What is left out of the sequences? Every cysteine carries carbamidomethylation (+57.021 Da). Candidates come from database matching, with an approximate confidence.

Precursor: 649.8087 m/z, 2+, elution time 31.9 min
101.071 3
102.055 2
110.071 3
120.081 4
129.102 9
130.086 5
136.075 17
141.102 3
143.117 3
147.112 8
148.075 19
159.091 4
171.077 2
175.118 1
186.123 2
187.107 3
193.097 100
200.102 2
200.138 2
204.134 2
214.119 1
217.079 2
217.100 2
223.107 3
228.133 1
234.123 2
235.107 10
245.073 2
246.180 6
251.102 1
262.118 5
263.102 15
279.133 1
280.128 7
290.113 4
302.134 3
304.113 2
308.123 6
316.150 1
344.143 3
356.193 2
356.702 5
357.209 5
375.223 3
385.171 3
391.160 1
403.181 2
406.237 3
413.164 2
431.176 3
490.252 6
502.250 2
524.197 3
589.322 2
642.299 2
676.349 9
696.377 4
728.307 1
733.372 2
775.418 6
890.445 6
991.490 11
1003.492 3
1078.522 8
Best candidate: unknown

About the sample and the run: Enzymatic digestion was performed using trypsin. Fragmentation was carried out by HCD.